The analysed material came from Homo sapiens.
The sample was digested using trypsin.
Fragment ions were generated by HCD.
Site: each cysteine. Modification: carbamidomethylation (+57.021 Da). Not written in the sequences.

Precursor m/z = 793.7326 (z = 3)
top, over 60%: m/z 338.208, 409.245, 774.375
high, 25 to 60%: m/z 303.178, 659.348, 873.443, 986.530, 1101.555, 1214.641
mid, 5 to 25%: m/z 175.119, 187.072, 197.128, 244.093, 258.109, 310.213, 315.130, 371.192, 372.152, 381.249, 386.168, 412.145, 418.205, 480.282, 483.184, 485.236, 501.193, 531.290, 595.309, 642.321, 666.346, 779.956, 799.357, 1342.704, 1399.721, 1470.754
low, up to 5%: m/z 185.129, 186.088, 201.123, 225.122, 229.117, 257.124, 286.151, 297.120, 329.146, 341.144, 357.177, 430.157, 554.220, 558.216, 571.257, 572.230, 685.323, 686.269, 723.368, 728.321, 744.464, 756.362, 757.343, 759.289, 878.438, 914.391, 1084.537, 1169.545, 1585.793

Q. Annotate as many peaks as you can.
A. y1 at 175.119; int LA at 185.129; int GQ at 186.088; int AD at 187.072; a2 at 197.128; int LD-CO at 201.123; b2 at 225.122; int LD at 229.117; int DQ at 244.093; int AGQ at 257.124; int AAD at 258.109; y2-NH3 at 286.151; y2 at 303.178; a3 at 310.213; int ADAG at 315.130; int AADA at 329.146; b3 at 338.208; int QLD at 357.177; int LAAD at 371.192; int DAGQ at 372.152; a4 at 381.249; b4 at 409.245; y3 at 418.205; b5 at 480.282; int QIDQ at 485.236; y4 at 531.290; b6 at 595.309; y5-NH3 at 642.321; y5 at 659.348; b7 at 666.346; b8 at 723.368; y6-H2O at 756.362; y6-NH3 at 757.343; y6 at 774.375; y7 at 873.443; y8 at 986.530; y9-NH3 at 1084.537; y9 at 1101.555; y10 at 1214.641; y11 at 1342.704; y12 at 1399.721; y13 at 1470.754; y14 at 1585.793

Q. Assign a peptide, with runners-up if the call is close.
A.
1. [Gln->pyro-Glu]-QILAADAGADAGQLDLVDQIDQR | 99%

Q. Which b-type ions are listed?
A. b2, b3, b4, b5, b6, b7 and b8.